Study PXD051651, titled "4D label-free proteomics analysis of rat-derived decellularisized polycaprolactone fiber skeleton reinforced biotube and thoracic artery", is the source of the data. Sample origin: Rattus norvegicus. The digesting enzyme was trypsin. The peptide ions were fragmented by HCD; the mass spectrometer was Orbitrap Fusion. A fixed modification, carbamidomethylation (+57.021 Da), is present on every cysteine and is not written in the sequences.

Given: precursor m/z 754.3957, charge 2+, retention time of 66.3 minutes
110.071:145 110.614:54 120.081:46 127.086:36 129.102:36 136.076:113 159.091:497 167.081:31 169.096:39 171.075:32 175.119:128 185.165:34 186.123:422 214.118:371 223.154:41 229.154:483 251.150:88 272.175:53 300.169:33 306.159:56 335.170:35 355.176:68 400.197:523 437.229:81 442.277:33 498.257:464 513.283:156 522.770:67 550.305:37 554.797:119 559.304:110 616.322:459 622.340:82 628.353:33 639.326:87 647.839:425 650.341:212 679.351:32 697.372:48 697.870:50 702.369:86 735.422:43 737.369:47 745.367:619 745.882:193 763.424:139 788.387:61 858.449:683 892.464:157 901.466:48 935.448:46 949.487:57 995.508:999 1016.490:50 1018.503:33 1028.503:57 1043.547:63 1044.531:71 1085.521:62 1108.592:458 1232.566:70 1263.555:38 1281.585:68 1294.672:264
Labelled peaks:
| m/z | ion |
|---|---|
| 175.119 | y1 |
| 306.159 | y2 |
| 559.304 | y5 |
| 616.322 | y6 |
| 745.367 | y7 |
| 858.449 | y8 |
| 995.508 | y9 |
| 498.257 | y9^2 |
| 1108.592 | y10 |
| 554.797 | y10^2 |
| 1294.672 | y11 |
| 647.839 | y11^2 |
| 697.372 | y12^2 |
| 214.118 | b2 |
| 400.197 | b3 |
| 513.283 | b4 |
| 650.341 | b5 |
| 763.424 | b6 |
| 892.464 | b7 |
| 949.487 | b8 |
| 639.326 | y11-NH3^2 |
| 186.123 | a2 |
| 745.882 | precursor-NH3^2 |
| 223.154 | LH-CO internal |
| 251.150 | LH internal |
| 272.175 | WL-CO internal |
| 300.169 | WL internal |
| 437.229 | WLH internal |
| 110.071 | H immonium |
| 159.091 | W immonium |
| 697.870 | y12^2 isotope |
Suggested sequence: NVWLHLEGPGVMR (very high, 99%)
Monoisotopic mass: 1506.7766 Da
Precursor mass error: +0.2 ppm
Intensity explained: 79%
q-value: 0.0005
Protein match: Coagulation factor XIII A chain (F13a1, O08619)
Species: Rattus norvegicus
Measured neutral mass: 1506.777 Da
Order not shown by the fragments: P9-V11